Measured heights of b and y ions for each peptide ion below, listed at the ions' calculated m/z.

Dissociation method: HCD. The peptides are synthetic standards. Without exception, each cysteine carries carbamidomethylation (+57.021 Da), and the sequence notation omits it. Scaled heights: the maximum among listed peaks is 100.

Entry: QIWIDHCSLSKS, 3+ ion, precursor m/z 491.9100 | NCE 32
106.050|33% <y1+>
234.145|56% <y2+>
242.150|22% <b2+>
321.177|45% <y3+>
341.165|5% <y6++>
409.695|55% <y7++>
428.229|5% <b3+>
434.261|20% <y4+>
467.208|89% <y8++>
477.219|5% <b7++>
521.293|42% <y5+>
523.750|100% <y9++>
616.790|75% <y10++>
681.324|65% <y6+>
818.383|31% <y7+>
933.409|60% <y8+>
1046.494|13% <y9+>

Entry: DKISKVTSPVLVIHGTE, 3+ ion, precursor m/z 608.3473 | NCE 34
148.060|100% <y1+>
244.129|35% <b2+>
249.108|12% <y2+>
306.130|6% <y3+>
357.213|25% <b3+>
384.716|6% <y7++>
430.248|5% <b8++>
443.188|81% <y4+>
444.245|12% <b4+>
478.774|23% <b9++>
482.777|27% <y9++>
526.293|12% <y10++>
528.308|10% <b10++>
556.273|39% <y5+>
572.340|16% <b5+>
655.341|43% <y6+>
671.409|13% <b6+>
733.914|6% <y14++>
768.425|84% <y7+>
772.456|12% <b7+>
854.504|6% <y16++>
859.488|22% <b8+>
867.493|22% <y8+>
964.546|28% <y9+>
1051.578|9% <y10+>
1055.609|10% <b10+>
1152.626|10% <y11+>

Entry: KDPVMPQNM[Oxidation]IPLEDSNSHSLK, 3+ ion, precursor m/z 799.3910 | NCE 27
147.113|2% <y1+>
244.129|8% <b2+>
343.185|1% <y6++>
347.229|3% <y3+>
440.250|7% <b4+>
455.726|10% <b8++>
484.288|2% <y4+>
529.244|34% <b9++>
571.291|33% <b5+>
585.786|7% <b10++>
613.804|43% <y11++>
634.312|2% <b11++>
670.346|3% <y12++>
685.363|3% <y6+>
772.395|9% <y7+>
796.402|4% <b7+>
800.885|1% <y14++>
887.422|11% <y8+>
910.445|8% <b8+>
913.441|24% <y16++>
978.961|6% <y17++>
1016.464|14% <y9+>
1025.472|1% <b18++>
1057.480|17% <b9+>
1068.988|2% <b19++>
1077.022|7% <y19++>
1125.530|1% <b20++>
1129.548|7% <y10+>
1134.535|1% <y20++>
1170.565|17% <b10+>
1226.601|100% <y11+>
1339.685|4% <y12+>

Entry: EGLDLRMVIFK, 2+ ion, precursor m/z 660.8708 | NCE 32
147.113|63% <y1+>
187.071|9% <b2+>
294.181|96% <y2+>
300.155|1% <b3+>
407.265|17% <y3+>
408.208|5% <b7++>
415.182|5% <b4+>
453.783|28% <y7++>
457.742|8% <b8++>
506.334|2% <y4+>
511.297|4% <y8++>
514.284|1% <b9++>
567.839|4% <y9++>
596.350|21% <y10++>
637.374|3% <y5+>
684.367|8% <b6+>
793.475|4% <y6+>
815.408|13% <b7+>
906.559|18% <y7+>
914.476|62% <b8+>
1021.586|12% <y8+>
1027.560|100% <b9+>
1134.670|2% <y9+>
1174.629|37% <b10+>
1191.692|4% <y10+>

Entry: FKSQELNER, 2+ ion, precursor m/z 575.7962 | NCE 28
175.119|15% <y1+>
276.171|34% <b2+>
304.162|3% <y2+>
363.203|7% <b3+>
418.204|5% <y3+>
491.261|2% <b4+>
502.262|36% <y8++>
531.289|11% <y4+>
660.331|17% <y5+>
788.390|17% <y6+>
875.422|100% <y7+>

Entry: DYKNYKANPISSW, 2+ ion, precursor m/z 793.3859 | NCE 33
205.097|100% <y1+>
279.098|9% <b2+>
292.129|56% <y2+>
379.161|12% <y3+>
407.193|9% <b3+>
492.245|3% <y4+>
499.241|4% <b8++>
521.235|9% <b4+>
547.767|10% <b9++>
589.298|32% <y5+>
604.309|4% <b10++>
654.341|5% <y11++>
684.299|7% <b5+>
703.341|8% <y6+>
735.872|7% <y12++>
812.394|5% <b6+>
883.431|8% <b7+>
902.473|9% <y8+>
997.474|9% <b8+>
1065.536|7% <y9+>
1179.579|7% <y10+>
1207.611|4% <b10+>

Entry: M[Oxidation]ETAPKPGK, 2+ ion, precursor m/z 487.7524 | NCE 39
147.113|15% <y1+>
204.134|16% <y2+>
277.085|20% <b2+>
299.190|3% <y6++>
301.187|100% <y3+>
378.133|4% <b3+>
429.282|5% <y4+>
526.335|26% <y5+>
597.372|13% <y6+>
698.420|13% <y7+>

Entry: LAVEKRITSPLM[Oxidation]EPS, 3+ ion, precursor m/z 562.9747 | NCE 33
106.050|9% <y1+>
185.128|17% <b2+>
203.103|100% <y2+>
284.197|4% <b3+>
332.145|2% <y3+>
413.239|3% <b4+>
499.803|6% <b9++>
548.330|6% <b10++>
604.872|21% <b11++>
678.389|11% <b12++>
697.436|3% <b6+>
742.911|13% <b13++>
911.567|2% <b8+>
998.599|3% <b9+>
1095.652|1% <b10+>
1208.736|3% <b11+>

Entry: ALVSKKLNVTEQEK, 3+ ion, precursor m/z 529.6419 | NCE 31
147.113|32% <y1+>
185.128|39% <b2+>
276.155|5% <y2+>
284.197|5% <b3+>
371.229|5% <b4+>
404.214|4% <y3+>
533.257|16% <y4+>
544.801|10% <y9++>
608.848|16% <y10++>
634.304|20% <y5+>
652.364|76% <y11++>
656.385|2% <b12++>
701.899|100% <y12++>
733.373|6% <y6+>
758.441|6% <y13++>
847.416|13% <y7+>
960.500|12% <y8+>
1088.595|6% <y9+>

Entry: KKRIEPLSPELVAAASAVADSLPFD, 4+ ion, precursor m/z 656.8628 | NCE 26
129.102|7% <b2++>
134.045|9% <y1+>
281.113|11% <y2+>
378.166|100% <y3+>
431.263|3% <b11+++>
464.285|11% <b12+++>
476.801|3% <b8++>
487.964|18% <b13+++>
511.643|14% <b14+++>
535.323|13% <b15+++>
564.333|8% <b16+++>
588.012|5% <b17+++>
589.848|7% <b10++>
621.035|7% <b18+++>
644.714|4% <b19+++>
646.390|18% <b11++>
683.056|7% <b20+++>
695.924|22% <b12++>
712.067|12% <b21+++>
731.443|28% <b13++>
766.962|22% <b14++>
802.480|13% <b15++>
845.996|12% <b16++>
881.515|34% <b17++>
931.049|14% <b18++>
1024.081|5% <b20++>
1067.597|12% <b21++>